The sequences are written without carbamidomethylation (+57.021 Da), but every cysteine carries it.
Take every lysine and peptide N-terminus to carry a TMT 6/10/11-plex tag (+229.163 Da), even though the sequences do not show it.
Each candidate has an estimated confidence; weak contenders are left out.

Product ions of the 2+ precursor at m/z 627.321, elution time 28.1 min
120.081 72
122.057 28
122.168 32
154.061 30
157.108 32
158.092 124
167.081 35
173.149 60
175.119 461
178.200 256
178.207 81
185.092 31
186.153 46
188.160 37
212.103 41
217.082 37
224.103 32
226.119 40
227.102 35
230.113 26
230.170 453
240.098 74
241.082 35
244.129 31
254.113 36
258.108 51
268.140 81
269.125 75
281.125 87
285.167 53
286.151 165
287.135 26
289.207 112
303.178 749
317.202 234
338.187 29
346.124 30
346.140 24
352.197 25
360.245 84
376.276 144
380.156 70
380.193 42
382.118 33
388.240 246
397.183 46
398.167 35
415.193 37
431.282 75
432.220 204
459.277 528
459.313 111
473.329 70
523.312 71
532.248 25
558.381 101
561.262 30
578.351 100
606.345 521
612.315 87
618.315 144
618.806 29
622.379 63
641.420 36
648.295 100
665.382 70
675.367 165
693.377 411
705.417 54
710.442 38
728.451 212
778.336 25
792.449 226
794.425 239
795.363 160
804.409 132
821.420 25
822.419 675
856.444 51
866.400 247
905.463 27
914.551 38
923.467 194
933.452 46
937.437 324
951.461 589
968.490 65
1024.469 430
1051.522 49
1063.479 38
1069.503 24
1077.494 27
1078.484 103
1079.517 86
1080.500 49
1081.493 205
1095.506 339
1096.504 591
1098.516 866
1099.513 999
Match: SAAFSEEQR (confidence 99%)
Modified residues: only the fixed ones | Chemical formula: C50[13C]4H85N14[15N]O19 | Monoisotopic mass: 1252.6251 Da | Share of listed intensity explained: 55% | Protein's organism: Mus musculus | Neutral mass: 1252.627 Da | Order not fixed by the main ion series: none
Identified fragments:
y1: 175.119
y2: 303.178
y3: 432.220
y4: 561.262
y5: 648.295
y6: 795.363
y7: 866.400
y8: 937.437
b1: 317.202
b2: 388.240
b3: 459.277
b4: 606.345
b5: 693.377
b6: 822.419
b7: 951.461
b8: 1079.517
y1-H2O: 157.108
y1-NH3: 158.092
y2-H2O: 285.167
y2-NH3: 286.151
y3-NH3: 415.193
y6-NH3: 778.336
b5-H2O: 675.367
b6-H2O: 804.409
b7-H2O: 933.452
a1: 289.207
a2: 360.245
a3: 431.282
a4: 578.351
a5: 665.382
a6: 794.425
a7: 923.467
a8: 1051.522
prec-H2O++: 618.315
prec-NH3++: 618.806
internal SE: 217.082
internal EQ-CO: 230.113
internal EQ-H2O: 240.098
internal EQ: 258.108
internal SEE: 346.124
immonium F: 120.081
tag ion: 230.170

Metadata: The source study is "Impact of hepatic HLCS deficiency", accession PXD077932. This sample is of Mus musculus origin. Recorded for this sample: run type: fraction series; material: liver; genotype: Hlcs floxed; time: 24 h fasted; tmt mix: eGFP-injected control and iCre-injected Hlcs liver knockout; fraction: 10. The sample was digested using trypsin. Instrument: Orbitrap Fusion Lumos, HCD.